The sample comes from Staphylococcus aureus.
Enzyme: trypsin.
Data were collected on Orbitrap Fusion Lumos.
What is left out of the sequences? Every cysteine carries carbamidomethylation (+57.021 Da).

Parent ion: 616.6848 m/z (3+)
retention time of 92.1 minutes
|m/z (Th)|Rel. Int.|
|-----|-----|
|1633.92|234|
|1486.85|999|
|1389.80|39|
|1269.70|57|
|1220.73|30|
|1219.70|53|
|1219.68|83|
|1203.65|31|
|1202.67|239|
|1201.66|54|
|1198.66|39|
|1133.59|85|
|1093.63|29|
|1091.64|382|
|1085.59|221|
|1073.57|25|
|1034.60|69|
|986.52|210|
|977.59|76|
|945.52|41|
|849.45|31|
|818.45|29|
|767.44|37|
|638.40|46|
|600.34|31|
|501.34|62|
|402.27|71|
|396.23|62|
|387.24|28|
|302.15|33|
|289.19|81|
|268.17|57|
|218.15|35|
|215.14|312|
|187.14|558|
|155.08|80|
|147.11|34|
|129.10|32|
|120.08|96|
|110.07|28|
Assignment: TIFPGIQGGPLEHVIAAK - 99%
Elemental formula: C86H138N22O23
Theoretical neutral mass: 1847.0305 Da
Cleavages seen: 14 of 17
Measured neutral mass: 1847.033 Da
Peak annotations: {"110.07": "Imm-H", "120.08": "Imm-F", "129.10": "y_1-18", "147.11": "y_1", "155.08": "internal-PG", "187.14": "a_2", "215.14": "b_2", "218.15": "y_2", "268.17": "internal-PGI", "289.19": "y_3", "302.15": "internal-FPG", "396.23": "internal-PGIQ", "402.27": "y_4", "501.34": "y_5", "638.40": "y_6", "767.44": "y_7", "977.59": "y_9", "1034.60": "y_10", "1091.64": "y_11", "1201.66": "y_12-18", "1202.67": "y_12-17", "1219.68": "y_12", "1389.80": "y_14", "1486.85": "y_15", "1633.92": "y_16"}